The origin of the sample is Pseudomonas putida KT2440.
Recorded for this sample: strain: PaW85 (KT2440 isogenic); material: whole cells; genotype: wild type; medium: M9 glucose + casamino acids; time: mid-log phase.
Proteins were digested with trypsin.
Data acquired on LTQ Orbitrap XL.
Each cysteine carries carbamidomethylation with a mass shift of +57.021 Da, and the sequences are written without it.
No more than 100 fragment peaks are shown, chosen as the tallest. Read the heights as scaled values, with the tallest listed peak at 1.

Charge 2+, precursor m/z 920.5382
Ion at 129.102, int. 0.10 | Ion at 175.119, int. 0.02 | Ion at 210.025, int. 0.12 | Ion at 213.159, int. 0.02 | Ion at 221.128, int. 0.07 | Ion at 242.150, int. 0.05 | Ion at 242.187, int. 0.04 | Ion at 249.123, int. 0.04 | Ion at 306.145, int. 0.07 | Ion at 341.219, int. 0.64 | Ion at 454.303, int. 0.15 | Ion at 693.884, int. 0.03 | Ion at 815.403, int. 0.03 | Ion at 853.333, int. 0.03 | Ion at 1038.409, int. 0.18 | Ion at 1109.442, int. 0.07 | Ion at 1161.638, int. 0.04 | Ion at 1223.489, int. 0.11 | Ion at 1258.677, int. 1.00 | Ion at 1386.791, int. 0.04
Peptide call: LVQLKPSSGLVGSAGSALR - fairly confident, 90%
Elemental formula: C80H142N24O25
Precursor error: +2.2 ppm
Intensity explained: 71%
Bonds covered: 6 of 18
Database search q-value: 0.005
From protein: Uncharacterized protein (PP_5643, A0A140FWJ5)
Residues: 235-253
Species: Pseudomonas putida
Stretches of unproven order: L1-V2, S7-L18
Explained peaks: 175.12 (y(1)), 213.16 (b(2)), 242.15 (internal QL), 242.19 (internal LK), 341.22 (b(3)), 454.30 (b(4)), 693.88 (y(15)^2), 1161.64 (y(13)), 1258.68 (y(14)), 1386.79 (y(15))